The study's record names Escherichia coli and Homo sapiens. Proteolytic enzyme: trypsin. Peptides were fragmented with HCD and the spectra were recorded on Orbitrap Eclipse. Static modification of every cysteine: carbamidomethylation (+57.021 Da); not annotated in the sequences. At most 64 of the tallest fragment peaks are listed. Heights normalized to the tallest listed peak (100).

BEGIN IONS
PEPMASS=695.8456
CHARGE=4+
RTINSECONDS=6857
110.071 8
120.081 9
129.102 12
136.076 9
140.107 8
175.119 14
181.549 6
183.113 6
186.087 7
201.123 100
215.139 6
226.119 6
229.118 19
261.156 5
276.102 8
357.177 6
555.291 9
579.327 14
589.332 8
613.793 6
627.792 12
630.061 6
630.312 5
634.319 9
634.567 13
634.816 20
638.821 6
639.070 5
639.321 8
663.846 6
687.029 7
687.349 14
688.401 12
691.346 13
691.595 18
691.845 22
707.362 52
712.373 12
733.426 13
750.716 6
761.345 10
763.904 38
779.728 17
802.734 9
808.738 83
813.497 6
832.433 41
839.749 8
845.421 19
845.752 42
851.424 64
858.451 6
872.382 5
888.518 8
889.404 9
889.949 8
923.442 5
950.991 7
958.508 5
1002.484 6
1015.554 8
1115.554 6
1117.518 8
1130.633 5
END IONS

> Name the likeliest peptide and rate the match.
DLQSSDRLSN(+0.98)HISSLFREDQIYR
Certainty: near certain, 98%
Other candidates: none found

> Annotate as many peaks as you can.
immonium H (110.071); immonium F (120.081); immonium Y (136.076); y1 (175.119); a2 (201.123); b2 (229.118); b3 (357.177); y13+++ (555.291); y4 (579.327); b11++ (627.792); y21++++ (638.821); y21++++ 13C (639.070); y21++++ 13C2 (639.321); y10++ (663.846); precursor-H2O++++ (691.346); precursor-NH3++++ (691.595); precursor-NH3++++ 13C (691.845); y11++ (707.362); y17+++ (712.373); y18+++ (750.716); y12++ (763.904); y19+++ (779.728); y20+++ (808.738); y13++ (832.433); y21+++ (851.424); y14++ (889.949); b9 (1002.484); b10 (1117.518)